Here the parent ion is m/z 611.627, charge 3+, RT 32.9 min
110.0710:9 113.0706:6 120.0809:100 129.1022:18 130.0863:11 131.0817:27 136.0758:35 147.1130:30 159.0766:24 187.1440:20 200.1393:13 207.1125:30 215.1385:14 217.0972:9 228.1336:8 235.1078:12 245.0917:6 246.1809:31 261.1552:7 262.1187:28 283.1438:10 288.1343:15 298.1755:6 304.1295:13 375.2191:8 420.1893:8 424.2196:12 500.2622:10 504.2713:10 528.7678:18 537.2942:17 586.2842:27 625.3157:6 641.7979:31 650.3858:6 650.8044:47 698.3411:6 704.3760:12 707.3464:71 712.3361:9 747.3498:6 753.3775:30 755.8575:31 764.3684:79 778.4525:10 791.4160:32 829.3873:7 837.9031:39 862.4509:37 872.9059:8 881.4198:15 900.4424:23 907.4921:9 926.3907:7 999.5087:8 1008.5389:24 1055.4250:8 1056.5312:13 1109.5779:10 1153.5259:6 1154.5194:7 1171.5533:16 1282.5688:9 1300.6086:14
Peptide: ASFNLEDGHASSLEEVK
ID confidence: almost certain
Other contenders: -
Chemical formula: C78H121N21O30
Theoretical neutral mass: 1831.8588 Da
Explained intensity: 74%
Bonds covered: 14 of 16
Observed mass: 1831.859 Da
Order taken from the database: S12-L13
Ions assigned:
- 110.07: immonium H
- 120.08: immonium F
- 129.10: y(1)-H2O
- 130.09: y(1)-NH3
- 131.08: a(2)
- 147.11: y(1)
- 159.08: b(2)
- 200.14: int NL-CO
- 207.11: int SF-CO
- 217.10: int SF-H2O
- 228.13: int NL
- 235.11: int SF
- 246.18: y(2)
- 262.12: int FN
- 288.13: b(3)-H2O
- 420.19: b(4)
- 500.26: y(9)(2+)
- 504.27: y(4)
- 528.77: y(10)(2+)
- 586.28: y(11)(2+)
- 641.80: y(12)-H2O(2+)
- 650.80: y(12)(2+)
- 698.34: y(13)-H2O(2+)
- 704.38: y(6)
- 707.35: y(13)(2+)
- 755.86: y(14)-NH3(2+)
- 764.37: y(14)(2+)
- 791.42: y(7)
- 829.39: y(15)-NH3(2+)
- 837.90: y(15)(2+)
- 862.45: y(8)
- 872.91: y(16)-NH3(2+)
- 881.42: y(16)(2+)
- 999.51: y(9)
- 1056.53: y(10)
- 1171.55: y(11)
- 1300.61: y(12)

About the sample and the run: Sample conditions: run type: standard. Fragmented using HCD. Material: synthetic peptides.